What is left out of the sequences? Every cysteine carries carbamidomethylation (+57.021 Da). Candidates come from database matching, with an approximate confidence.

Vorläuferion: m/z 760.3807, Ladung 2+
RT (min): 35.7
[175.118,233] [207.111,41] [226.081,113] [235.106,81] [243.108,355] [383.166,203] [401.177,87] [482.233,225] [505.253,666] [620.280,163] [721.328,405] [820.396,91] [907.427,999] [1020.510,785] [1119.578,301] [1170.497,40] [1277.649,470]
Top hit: NQGTVISVTDGICR
Reliability: secure
Next best: none in contention
Mods: only the fixed ones; Formula: C61H106N20O23S; Calculated monoisotopic mass: 1518.7460 Da; Precursor error: +0.5 ppm; Explained intensity: 97%; Backbone bonds with an ion: 9 of 13; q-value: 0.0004; Neutral mass: 1518.747 Da
Ion assignments: 175.118 y(1), 505.253 y(4), 620.280 y(5), 721.328 y(6), 820.396 y(7), 907.427 y(8), 1020.510 y(9), 1119.578 y(10), 1277.649 y(12), 243.108 b(2), 401.177 b(4), 226.081 b(2)-NH3, 383.166 b(4)-H2O, 482.233 b(5)-H2O

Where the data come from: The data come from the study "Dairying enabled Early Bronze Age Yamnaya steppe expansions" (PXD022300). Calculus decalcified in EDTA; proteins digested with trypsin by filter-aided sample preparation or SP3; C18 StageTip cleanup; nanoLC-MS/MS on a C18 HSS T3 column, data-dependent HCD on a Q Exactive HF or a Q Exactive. Conditions of this sample: organism: Homo sapiens; material: dental calculus (ancient). Proteolytic enzyme: trypsin. Measurements were performed with Q Exactive HF as the instrument.